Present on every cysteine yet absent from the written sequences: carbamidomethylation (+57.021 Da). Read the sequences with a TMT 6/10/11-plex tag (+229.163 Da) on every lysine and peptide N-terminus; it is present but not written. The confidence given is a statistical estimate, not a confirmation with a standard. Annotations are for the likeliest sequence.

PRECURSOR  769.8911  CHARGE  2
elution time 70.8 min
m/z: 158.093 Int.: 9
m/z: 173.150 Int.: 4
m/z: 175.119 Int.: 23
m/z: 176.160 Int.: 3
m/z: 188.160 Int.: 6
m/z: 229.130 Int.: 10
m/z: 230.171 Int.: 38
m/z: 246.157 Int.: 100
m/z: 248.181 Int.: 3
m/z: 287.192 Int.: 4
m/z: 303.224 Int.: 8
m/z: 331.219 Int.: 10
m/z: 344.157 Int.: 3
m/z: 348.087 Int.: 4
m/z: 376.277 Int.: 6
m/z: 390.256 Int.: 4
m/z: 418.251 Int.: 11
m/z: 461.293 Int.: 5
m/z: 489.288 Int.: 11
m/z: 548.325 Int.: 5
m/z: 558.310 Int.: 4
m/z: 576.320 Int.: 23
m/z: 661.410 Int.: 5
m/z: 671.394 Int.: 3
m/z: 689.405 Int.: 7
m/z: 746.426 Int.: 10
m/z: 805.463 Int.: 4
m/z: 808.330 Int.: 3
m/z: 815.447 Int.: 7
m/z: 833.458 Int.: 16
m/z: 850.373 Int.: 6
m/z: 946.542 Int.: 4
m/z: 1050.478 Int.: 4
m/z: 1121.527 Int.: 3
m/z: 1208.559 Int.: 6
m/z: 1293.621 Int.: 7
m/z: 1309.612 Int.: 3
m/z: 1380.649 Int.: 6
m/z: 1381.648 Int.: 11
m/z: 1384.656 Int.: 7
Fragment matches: -
Best hit: not identified

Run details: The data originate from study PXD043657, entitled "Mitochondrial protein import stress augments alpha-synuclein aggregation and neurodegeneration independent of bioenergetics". Source organism: Mus musculus. The sample: material: spinal cord, Triton X-100 insoluble fraction; extract: 0.5% Triton X-100 insoluble fraction. The digestion used trypsin. Mass spectrometer used: Orbitrap Fusion Lumos.